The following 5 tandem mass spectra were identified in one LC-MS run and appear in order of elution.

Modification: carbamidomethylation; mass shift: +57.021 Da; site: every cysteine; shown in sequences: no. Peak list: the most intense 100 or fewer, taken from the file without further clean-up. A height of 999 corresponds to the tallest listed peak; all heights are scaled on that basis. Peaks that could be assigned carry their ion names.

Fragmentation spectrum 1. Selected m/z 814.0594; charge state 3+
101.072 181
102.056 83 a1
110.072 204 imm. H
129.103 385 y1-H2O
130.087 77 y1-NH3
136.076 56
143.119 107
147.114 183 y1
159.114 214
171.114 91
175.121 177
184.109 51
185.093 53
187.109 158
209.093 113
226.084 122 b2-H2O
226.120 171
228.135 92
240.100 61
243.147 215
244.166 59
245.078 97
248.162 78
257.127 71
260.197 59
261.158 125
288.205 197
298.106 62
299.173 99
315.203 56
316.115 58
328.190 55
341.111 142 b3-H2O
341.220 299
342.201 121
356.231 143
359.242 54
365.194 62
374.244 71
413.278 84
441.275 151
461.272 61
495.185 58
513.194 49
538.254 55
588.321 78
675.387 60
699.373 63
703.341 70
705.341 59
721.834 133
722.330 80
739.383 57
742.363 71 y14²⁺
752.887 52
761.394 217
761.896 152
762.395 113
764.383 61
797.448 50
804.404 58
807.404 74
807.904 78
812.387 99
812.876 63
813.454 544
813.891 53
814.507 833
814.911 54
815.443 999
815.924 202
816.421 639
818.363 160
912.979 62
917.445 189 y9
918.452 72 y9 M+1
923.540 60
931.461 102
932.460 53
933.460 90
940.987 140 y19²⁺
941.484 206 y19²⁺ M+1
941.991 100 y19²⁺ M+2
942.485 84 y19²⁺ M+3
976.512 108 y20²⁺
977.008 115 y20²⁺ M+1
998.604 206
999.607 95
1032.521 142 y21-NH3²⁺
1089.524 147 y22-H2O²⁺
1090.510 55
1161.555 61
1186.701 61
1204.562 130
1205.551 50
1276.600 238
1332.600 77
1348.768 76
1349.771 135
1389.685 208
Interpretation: ENDEAGGALVATEHKPTGPTMGEK as its M+1 isotope
Conf.: 90%
Other contenders: n/a
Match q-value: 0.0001

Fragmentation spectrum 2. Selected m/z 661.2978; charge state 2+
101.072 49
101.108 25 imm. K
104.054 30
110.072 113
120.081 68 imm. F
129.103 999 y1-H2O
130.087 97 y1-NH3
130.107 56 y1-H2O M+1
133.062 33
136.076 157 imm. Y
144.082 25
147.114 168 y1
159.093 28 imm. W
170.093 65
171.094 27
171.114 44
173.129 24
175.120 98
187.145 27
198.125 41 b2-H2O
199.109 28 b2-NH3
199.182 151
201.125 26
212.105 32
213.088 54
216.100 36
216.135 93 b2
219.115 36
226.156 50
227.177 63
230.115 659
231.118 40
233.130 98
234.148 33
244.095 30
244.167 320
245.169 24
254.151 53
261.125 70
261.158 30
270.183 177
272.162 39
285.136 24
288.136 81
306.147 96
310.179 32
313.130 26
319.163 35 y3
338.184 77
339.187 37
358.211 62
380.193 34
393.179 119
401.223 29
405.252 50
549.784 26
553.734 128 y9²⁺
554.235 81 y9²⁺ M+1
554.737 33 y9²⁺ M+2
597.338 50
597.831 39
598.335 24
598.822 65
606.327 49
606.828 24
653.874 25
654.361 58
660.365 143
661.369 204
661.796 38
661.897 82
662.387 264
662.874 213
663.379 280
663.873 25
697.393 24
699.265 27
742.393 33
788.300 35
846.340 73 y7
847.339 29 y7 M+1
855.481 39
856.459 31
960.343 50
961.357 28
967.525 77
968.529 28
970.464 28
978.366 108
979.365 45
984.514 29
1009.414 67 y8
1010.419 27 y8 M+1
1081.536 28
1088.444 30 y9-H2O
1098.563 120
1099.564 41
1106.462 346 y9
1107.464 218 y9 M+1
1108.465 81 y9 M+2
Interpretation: SKPYFWGDGDK + a sodium ion in place of a proton (+21.982 Da) (site open)
Conf.: 90%
Other contenders: n/a

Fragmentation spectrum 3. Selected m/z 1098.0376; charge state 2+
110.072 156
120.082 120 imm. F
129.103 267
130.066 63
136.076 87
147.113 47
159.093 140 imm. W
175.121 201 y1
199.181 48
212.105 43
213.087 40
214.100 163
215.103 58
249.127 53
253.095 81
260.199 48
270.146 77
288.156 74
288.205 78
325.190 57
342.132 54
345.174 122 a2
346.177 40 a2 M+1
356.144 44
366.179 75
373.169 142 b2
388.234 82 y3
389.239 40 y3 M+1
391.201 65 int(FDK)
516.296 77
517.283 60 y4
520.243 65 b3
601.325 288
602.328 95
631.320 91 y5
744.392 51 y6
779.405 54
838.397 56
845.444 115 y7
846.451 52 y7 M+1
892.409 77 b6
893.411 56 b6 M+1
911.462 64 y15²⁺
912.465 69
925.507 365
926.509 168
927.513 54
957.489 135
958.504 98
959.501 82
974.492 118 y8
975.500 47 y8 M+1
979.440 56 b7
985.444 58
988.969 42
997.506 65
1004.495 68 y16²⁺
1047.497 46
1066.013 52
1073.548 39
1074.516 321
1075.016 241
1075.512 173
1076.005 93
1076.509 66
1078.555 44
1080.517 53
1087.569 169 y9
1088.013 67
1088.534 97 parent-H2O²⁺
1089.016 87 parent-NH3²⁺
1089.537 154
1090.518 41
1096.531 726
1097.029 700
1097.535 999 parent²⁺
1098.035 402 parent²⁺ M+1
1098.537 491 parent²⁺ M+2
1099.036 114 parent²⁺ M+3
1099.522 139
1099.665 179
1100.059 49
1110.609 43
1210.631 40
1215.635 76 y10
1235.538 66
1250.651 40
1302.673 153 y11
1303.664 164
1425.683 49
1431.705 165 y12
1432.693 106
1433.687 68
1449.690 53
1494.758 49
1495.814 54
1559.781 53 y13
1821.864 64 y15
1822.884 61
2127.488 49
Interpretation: WWFDKESQLETLNENVR as its M+1 isotope
Conf.: 99%
Other contenders: n/a
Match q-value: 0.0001

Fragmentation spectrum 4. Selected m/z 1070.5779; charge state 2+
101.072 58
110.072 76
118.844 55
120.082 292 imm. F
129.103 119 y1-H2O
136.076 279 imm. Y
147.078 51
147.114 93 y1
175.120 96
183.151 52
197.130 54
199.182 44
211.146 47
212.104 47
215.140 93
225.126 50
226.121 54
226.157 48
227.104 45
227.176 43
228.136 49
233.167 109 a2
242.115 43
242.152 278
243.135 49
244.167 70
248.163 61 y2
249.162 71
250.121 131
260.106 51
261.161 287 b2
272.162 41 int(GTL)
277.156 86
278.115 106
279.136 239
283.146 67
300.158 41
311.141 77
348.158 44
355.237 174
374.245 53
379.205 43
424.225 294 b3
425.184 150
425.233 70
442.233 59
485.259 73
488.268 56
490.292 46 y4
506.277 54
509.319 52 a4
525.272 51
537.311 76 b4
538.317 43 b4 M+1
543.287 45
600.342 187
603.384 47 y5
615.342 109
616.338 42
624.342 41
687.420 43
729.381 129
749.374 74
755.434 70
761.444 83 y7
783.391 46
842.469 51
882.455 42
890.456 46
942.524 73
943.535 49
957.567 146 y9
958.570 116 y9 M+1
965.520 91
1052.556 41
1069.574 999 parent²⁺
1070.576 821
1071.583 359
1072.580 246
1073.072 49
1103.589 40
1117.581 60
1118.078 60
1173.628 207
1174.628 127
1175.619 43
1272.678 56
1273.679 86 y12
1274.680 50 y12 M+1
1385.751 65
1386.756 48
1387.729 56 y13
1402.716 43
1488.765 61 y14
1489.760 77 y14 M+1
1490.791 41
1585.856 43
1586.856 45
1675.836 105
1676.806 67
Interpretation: IFYLLTNSNDPVGTLELTK as its M+2 isotope
Conf.: 98%
Other contenders: n/a
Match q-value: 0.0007

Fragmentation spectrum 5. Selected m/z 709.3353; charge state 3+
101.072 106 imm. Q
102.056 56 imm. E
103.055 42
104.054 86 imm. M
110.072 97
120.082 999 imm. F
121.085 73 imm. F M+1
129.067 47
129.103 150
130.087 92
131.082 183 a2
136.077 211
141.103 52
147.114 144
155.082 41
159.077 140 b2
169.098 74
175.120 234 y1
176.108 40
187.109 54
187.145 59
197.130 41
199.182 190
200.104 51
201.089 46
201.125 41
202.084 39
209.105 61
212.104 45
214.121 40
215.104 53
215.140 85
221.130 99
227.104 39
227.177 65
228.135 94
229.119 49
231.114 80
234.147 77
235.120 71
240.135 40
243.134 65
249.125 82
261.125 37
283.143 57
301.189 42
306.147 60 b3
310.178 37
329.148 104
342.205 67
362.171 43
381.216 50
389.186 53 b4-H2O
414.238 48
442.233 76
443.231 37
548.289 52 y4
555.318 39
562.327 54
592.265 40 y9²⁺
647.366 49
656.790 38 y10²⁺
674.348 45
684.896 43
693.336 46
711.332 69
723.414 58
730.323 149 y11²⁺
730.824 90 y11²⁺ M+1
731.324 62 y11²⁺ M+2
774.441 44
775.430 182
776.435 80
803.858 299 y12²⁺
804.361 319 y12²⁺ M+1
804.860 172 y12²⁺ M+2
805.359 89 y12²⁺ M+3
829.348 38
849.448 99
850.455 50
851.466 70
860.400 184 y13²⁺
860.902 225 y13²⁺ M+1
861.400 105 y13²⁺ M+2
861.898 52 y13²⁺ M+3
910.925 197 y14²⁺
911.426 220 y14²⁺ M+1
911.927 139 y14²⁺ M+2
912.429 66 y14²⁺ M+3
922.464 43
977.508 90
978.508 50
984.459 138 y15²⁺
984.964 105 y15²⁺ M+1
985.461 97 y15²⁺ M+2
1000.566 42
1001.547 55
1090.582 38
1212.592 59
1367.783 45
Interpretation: SAFTLFFECPEQVMLER, carrying a sodium ion in place of a proton (+21.982 Da) at an undetermined site
Conf.: 90%
Other contenders: n/a

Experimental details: Derived from Candida albicans. Recorded for this sample: material: isolated mitochondria; extract: FASP trypsin digest. The proteins were cleaved with trypsin. The instrument in this experiment was LTQ Orbitrap Elite; ions were fragmented by HCD.